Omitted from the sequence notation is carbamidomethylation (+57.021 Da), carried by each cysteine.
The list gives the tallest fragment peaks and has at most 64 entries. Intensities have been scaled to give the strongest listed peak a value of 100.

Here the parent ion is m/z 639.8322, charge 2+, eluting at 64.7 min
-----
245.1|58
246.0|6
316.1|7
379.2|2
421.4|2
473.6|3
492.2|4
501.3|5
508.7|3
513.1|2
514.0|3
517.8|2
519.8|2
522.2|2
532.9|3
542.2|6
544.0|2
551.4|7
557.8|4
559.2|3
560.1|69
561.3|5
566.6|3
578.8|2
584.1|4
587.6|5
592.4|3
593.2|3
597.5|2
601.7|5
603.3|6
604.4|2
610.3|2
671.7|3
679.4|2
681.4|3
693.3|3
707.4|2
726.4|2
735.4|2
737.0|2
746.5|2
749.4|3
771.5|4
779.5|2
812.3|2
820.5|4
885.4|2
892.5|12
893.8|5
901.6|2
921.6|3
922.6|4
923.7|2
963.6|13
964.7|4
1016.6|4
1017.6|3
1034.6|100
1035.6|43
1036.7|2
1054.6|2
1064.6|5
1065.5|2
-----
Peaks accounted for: 245.1 -> y2, 316.1 -> y3, 901.6 -> y9, 1064.6 -> y10, 779.5 -> b7, 892.5 -> b8, 963.6 -> b9, 1034.6 -> b10, 603.3 -> b5-18, 1016.6 -> b10-18, 964.7 -> b9 isotope, 1035.6 -> b10 isotope, 1065.5 -> y10 isotope
Rank 1: ITYKDGTIAAPE, probability 99%
Formula: C57H91N13O20
Monoisotopic mass: 1277.6503 Da
Error: -0.4 ppm
Backbone bonds with an ion: 6 of 11
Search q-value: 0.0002
From protein: Putative oxidoreductase C1F5.03c (SPAC1F5.03c, Q10058)
Position in protein: 248-259
Organism: Schizosaccharomyces pombe
Observed mass: 1277.650 Da

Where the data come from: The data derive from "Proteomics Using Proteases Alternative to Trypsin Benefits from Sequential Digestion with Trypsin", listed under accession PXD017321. The origin of the sample is Schizosaccharomyces pombe OY26. The sample: strain: oy26; material: whole cell lysate; extract: in-gel digest with GluC. The protease here was Glu-C. Peptides were fragmented with CID and the spectra were recorded on LTQ Orbitrap Elite. MS2 resolution: low (0.5 m/z tolerance).